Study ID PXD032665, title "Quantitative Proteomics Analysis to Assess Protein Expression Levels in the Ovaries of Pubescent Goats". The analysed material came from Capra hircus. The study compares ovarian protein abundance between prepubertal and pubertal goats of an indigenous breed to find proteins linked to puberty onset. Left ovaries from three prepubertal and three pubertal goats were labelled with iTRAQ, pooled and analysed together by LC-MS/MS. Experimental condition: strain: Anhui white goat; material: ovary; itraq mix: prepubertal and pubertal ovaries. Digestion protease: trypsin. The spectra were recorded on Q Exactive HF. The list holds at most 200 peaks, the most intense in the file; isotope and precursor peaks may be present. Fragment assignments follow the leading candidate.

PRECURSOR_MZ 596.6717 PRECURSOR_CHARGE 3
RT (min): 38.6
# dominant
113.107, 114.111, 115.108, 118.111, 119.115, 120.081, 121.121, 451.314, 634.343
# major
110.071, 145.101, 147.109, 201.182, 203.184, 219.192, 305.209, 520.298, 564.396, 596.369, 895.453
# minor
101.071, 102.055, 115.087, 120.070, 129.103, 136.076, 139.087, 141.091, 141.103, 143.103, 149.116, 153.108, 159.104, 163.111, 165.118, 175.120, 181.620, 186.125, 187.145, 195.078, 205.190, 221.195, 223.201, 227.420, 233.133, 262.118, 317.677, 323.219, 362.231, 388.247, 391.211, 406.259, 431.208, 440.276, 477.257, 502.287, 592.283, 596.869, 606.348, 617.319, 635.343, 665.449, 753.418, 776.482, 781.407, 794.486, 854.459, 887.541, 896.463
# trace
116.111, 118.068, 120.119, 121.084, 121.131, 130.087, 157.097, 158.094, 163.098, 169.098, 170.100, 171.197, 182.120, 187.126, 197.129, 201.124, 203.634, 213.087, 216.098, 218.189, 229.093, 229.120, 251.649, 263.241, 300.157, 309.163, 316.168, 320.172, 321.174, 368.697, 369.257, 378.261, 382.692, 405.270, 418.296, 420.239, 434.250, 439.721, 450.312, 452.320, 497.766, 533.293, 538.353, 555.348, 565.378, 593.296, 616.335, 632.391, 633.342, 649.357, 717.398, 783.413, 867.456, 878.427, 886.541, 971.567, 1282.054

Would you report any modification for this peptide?
Yes, it is modified: an iTRAQ 8-plex tag on the N-terminus and an iTRAQ 8-plex tag on K10.

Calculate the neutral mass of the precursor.
Neutral mass: 1786.993 Da; formula: (m/z − 1.00728) × 3.

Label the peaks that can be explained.
y1 +K(itraq8) (451.314); y2 +L (564.396); y3 +T (665.449); y4 +E (794.486); b1 +(itraq8)-T (406.259); b2 +N (520.298); b3 +N (634.343); b4 +F (781.407); b5 +N (895.453); y4-H2O (776.482); b2-H2O (502.287); b3-H2O (616.335); b3-NH3 (617.319); b5-NH3 (878.427); a1 (378.261); a3 (606.348); a4 (753.418); a5 (867.456); E immonium (102.055); intact tag (305.209); reporter (113.107); reporter (114.111); reporter (115.108); reporter (116.111); reporter (118.111); reporter (119.115); reporter (120.119); reporter (121.121); y1+i (452.320); b3+i (635.343); b5+i (896.463)

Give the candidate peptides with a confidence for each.
(itraq8)-TNNFNVETLK(itraq8)
Conf.: high, 99%

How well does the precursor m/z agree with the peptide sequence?
-5.9 ppm, based on a calculated m/z of 596.6752.